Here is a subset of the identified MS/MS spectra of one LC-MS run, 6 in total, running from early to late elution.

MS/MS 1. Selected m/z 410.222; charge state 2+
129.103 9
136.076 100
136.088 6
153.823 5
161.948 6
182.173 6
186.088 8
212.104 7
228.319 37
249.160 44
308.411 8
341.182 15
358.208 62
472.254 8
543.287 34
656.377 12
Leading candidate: YIANPNK [firm]
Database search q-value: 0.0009
Fragment annotation:
129.103 9 y1-H2O
136.076 100 immonium Y
136.088 6 ?
153.823 5 ?
161.948 6 ?
182.173 6 ?
186.088 8 int. AN
212.104 7 int. NP
228.319 37 ?
249.160 44 a2
308.411 8 ?
341.182 15 y3-NH3
358.208 62 y3
472.254 8 y4
543.287 34 y5
656.377 12 y6

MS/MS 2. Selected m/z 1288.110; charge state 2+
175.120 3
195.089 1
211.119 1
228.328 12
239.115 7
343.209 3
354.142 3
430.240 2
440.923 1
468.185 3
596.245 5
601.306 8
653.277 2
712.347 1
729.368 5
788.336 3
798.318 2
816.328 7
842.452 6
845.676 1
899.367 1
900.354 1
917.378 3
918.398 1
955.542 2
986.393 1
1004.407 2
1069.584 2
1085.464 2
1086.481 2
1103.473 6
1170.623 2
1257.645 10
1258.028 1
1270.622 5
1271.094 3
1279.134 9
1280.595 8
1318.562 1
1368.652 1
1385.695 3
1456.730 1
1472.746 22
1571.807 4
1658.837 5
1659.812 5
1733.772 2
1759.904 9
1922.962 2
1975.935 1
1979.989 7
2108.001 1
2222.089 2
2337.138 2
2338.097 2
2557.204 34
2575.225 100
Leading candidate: HTDNQGYTSVSQSTNLLQGNSPAR [firm]
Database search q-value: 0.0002
Protein's organism: Kingella kingae
Fragment annotation:
175.120 3 y1
195.089 1 ?
211.119 1 a2
228.328 12 ?
239.115 7 b2
343.209 3 y3
354.142 3 b3
430.240 2 y4
440.923 1 ?
468.185 3 b4
596.245 5 b5
601.306 8 y6
653.277 2 ?
712.347 1 y7-NH3
729.368 5 y7
788.336 3 a7
798.318 2 b7-H2O
816.328 7 b7
842.452 6 y8
845.676 1 ?
899.367 1 b8-H2O
900.354 1 b8-NH3
917.378 3 b8
918.398 1 ?
955.542 2 y9
986.393 1 b9-H2O
1004.407 2 b9
1069.584 2 y10
1085.464 2 b10-H2O
1086.481 2 ?
1103.473 6 b10
1170.623 2 y11
1257.645 10 y12
1258.028 1 ?
1270.622 5 ?
1271.094 3 ?
1279.134 9 ?
1280.595 8 ?
1318.562 1 b12
1368.652 1 ?
1385.695 3 y13
1456.730 1 ?
1472.746 22 y14
1571.807 4 y15
1658.837 5 y16
1659.812 5 ?
1733.772 2 b16
1759.904 9 y17
1922.962 2 y18
1975.935 1 ?
1979.989 7 y19
2108.001 1 ?
2222.089 2 y21
2337.138 2 y22
2338.097 2 ?
2557.204 34 ?
2575.225 100 p

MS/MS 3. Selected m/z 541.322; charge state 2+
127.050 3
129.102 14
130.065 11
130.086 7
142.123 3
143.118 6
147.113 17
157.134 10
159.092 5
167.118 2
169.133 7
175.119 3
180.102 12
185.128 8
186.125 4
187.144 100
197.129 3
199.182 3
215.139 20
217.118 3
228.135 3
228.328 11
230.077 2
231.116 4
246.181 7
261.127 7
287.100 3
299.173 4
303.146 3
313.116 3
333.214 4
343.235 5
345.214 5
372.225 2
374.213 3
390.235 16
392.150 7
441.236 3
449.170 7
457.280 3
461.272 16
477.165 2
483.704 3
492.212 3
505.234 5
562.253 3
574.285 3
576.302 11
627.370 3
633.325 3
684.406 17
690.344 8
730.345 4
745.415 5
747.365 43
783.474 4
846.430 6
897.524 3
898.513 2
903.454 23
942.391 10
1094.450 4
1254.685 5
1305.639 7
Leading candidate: ALNVGGINPVK [firm]
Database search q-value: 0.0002
Protein's organism: Kingella kingae
Fragment annotation:
127.050 3 ?
129.102 14 y1-H2O
130.065 11 ?
130.086 7 y1-NH3
142.123 3 ?
143.118 6 ?
147.113 17 y1
157.134 10 a2
159.092 5 ?
167.118 2 b2-H2O
169.133 7 ?
175.119 3 ?
180.102 12 ?
185.128 8 b2
186.125 4 ?
187.144 100 ?
197.129 3 ?
199.182 3 ?
215.139 20 ?
217.118 3 ?
228.135 3 ?
228.328 11 ?
230.077 2 ?
231.116 4 ?
246.181 7 y2
261.127 7 ?
287.100 3 ?
299.173 4 b3
303.146 3 ?
313.116 3 ?
333.214 4 ?
343.235 5 y3
345.214 5 ?
372.225 2 ?
374.213 3 ?
390.235 16 ?
392.150 7 ?
441.236 3 ?
449.170 7 ?
457.280 3 y4
461.272 16 ?
477.165 2 ?
483.704 3 ?
492.212 3 ?
505.234 5 ?
562.253 3 ?
574.285 3 ?
576.302 11 ?
627.370 3 ?
633.325 3 ?
684.406 17 y7
690.344 8 ?
730.345 4 ?
745.415 5 ?
747.365 43 ?
783.474 4 y8
846.430 6 ?
897.524 3 y9
898.513 2 ?
903.454 23 ?
942.391 10 ?
1094.450 4 ?
1254.685 5 ?
1305.639 7 ?

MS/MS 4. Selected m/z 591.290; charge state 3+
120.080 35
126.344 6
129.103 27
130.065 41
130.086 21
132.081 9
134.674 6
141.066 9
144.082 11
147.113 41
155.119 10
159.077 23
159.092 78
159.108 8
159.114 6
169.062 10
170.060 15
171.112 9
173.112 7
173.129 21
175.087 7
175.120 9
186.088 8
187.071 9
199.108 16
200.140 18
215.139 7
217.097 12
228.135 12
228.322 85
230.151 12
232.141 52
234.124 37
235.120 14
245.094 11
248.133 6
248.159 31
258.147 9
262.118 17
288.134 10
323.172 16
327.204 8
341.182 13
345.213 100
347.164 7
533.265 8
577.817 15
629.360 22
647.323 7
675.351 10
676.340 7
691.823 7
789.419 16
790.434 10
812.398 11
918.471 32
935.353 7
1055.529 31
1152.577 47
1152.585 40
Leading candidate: NFNIMPHESAANLSAR [good]
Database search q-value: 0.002
Protein's organism: Kingella kingae
Fragment annotation:
120.080 35 immonium F
126.344 6 ?
129.103 27 ?
130.065 41 ?
130.086 21 ?
132.081 9 ?
134.674 6 ?
141.066 9 ?
144.082 11 ?
147.113 41 ?
155.119 10 ?
159.077 23 ?
159.092 78 ?
159.108 8 ?
159.114 6 ?
169.062 10 ?
170.060 15 ?
171.112 9 ?
173.112 7 ?
173.129 21 ?
175.087 7 ?
175.120 9 y1
186.088 8 ?
187.071 9 ?
199.108 16 ?
200.140 18 ?
215.139 7 ?
217.097 12 ?
228.135 12 ?
228.322 85 ?
230.151 12 ?
232.141 52 ?
234.124 37 a2
235.120 14 ?
245.094 11 b2-NH3
248.133 6 ?
248.159 31 ?
258.147 9 ?
262.118 17 b2
288.134 10 ?
323.172 16 ?
327.204 8 ?
341.182 13 ?
345.213 100 ?
347.164 7 ?
533.265 8 ?
577.817 15 ?
629.360 22 ?
647.323 7 ?
675.351 10 ?
676.340 7 ?
691.823 7 ?
789.419 16 y8
790.434 10 ?
812.398 11 ?
918.471 32 y9
935.353 7 ?
1055.529 31 y10
1152.577 47 y11
1152.585 40 ?

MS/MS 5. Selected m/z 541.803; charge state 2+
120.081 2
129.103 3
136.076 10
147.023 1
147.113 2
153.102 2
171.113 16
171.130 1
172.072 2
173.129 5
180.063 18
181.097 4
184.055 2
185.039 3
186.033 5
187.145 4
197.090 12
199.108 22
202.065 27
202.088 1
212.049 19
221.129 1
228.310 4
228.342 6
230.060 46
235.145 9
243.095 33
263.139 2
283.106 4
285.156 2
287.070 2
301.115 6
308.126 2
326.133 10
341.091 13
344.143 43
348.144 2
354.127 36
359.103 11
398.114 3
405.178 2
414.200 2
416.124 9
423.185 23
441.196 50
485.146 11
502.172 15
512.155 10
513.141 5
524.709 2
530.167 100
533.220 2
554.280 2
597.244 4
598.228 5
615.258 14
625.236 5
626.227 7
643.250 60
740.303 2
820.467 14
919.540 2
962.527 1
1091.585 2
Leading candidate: YVGNLTFIR [good]
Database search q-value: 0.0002
Protein's organism: Kingella kingae
Fragment annotation:
120.081 2 immonium F
129.103 3 ?
136.076 10 immonium Y
147.023 1 ?
147.113 2 ?
153.102 2 ?
171.113 16 ?
171.130 1 ?
172.072 2 ?
173.129 5 ?
180.063 18 ?
181.097 4 ?
184.055 2 ?
185.039 3 ?
186.033 5 ?
187.145 4 ?
197.090 12 ?
199.108 22 ?
202.065 27 ?
202.088 1 ?
212.049 19 ?
221.129 1 ?
228.310 4 ?
228.342 6 ?
230.060 46 ?
235.145 9 a2
243.095 33 ?
263.139 2 b2
283.106 4 ?
285.156 2 ?
287.070 2 ?
301.115 6 ?
308.126 2 ?
326.133 10 ?
341.091 13 ?
344.143 43 ?
348.144 2 ?
354.127 36 ?
359.103 11 ?
398.114 3 ?
405.178 2 ?
414.200 2 ?
416.124 9 ?
423.185 23 ?
441.196 50 ?
485.146 11 ?
502.172 15 ?
512.155 10 ?
513.141 5 ?
524.709 2 ?
530.167 100 ?
533.220 2 ?
554.280 2 ?
597.244 4 ?
598.228 5 ?
615.258 14 ?
625.236 5 ?
626.227 7 ?
643.250 60 ?
740.303 2 ?
820.467 14 y7
919.540 2 y8
962.527 1 ?
1091.585 2 ?

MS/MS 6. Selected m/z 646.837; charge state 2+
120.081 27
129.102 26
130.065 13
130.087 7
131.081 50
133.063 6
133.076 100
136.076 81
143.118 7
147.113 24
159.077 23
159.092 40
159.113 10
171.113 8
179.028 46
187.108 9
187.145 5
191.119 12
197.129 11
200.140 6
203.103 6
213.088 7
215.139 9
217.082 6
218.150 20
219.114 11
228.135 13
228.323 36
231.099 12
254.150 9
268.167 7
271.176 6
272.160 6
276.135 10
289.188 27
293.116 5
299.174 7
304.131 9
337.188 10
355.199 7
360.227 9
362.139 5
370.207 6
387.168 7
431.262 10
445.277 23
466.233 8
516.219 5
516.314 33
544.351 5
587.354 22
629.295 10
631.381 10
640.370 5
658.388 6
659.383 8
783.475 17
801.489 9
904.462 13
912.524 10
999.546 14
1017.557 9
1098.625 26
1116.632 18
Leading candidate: FAGINMDAVLNK [good]
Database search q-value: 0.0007
Protein's organism: Kingella kingae
Fragment annotation:
120.081 27 immonium F
129.102 26 y1-H2O
130.065 13 ?
130.087 7 y1-NH3
131.081 50 ?
133.063 6 ?
133.076 100 ?
136.076 81 ?
143.118 7 ?
147.113 24 y1
159.077 23 ?
159.092 40 ?
159.113 10 ?
171.113 8 ?
179.028 46 ?
187.108 9 ?
187.145 5 ?
191.119 12 a2
197.129 11 ?
200.140 6 ?
203.103 6 ?
213.088 7 ?
215.139 9 ?
217.082 6 ?
218.150 20 ?
219.114 11 b2
228.135 13 ?
228.323 36 ?
231.099 12 ?
254.150 9 ?
268.167 7 ?
271.176 6 ?
272.160 6 ?
276.135 10 b3
289.188 27 ?
293.116 5 ?
299.174 7 ?
304.131 9 ?
337.188 10 ?
355.199 7 ?
360.227 9 ?
362.139 5 ?
370.207 6 ?
387.168 7 ?
431.262 10 ?
445.277 23 ?
466.233 8 ?
516.219 5 ?
516.314 33 ?
544.351 5 y5
587.354 22 ?
629.295 10 ?
631.381 10 ?
640.370 5 ?
658.388 6 ?
659.383 8 y6
783.475 17 ?
801.489 9 ?
904.462 13 y8
912.524 10 ?
999.546 14 y9-H2O
1017.557 9 y9
1098.625 26 ?
1116.632 18 ?

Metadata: organism=Kingella kingae PYKK081. Proteomic identification of proteins in purified type IV pili from wild-type Kingella kingae strain KK03, used to find the minor pilins that make up the pilus. A single pilus preparation was analysed; the rest of the study used genetics, adherence, motility and transformation assays. Sample details: strain: KK03; genotype: wild type; material: purified type IV pili; medium: chocolate agar. Protein digestion was performed with trypsin. The measurements were made on Orbitrap Exploris 480.